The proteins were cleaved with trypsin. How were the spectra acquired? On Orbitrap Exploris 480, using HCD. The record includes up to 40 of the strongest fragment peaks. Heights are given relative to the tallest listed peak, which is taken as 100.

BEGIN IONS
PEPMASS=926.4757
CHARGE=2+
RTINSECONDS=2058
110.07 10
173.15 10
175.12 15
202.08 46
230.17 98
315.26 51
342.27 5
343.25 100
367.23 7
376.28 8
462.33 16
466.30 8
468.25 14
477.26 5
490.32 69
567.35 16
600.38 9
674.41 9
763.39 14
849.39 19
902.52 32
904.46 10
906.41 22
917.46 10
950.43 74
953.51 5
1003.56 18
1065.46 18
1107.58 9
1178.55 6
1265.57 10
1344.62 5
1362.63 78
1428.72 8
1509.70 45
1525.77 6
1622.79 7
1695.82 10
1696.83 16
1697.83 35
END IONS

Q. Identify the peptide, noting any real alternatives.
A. (+229.16)-IFPSIDTPTC(+57.02)AASSR
Estimated probability: 0.99

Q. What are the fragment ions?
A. b1 343.25; intact tag 230.17; y13 1362.63; y9 950.43; b2 490.32; a1 315.26; y14 1509.70; b6 902.52; y8 849.39; y10 1065.46; b7 1003.56; a2 462.33; y1 175.12; y12 1265.57; b4 674.41; y11 1178.55; y13-H2O 1344.62

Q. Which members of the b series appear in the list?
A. b1, b2, b4, b6 and b7.

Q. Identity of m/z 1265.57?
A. The ion y12 gives the peak at m/z 1265.57; it corresponds to the last 12 residues (SIDTPTCAASSR), charge 1+.

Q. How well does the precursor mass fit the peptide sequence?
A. Calculation gives m/z 926.4772, hence an error of -1.7 ppm.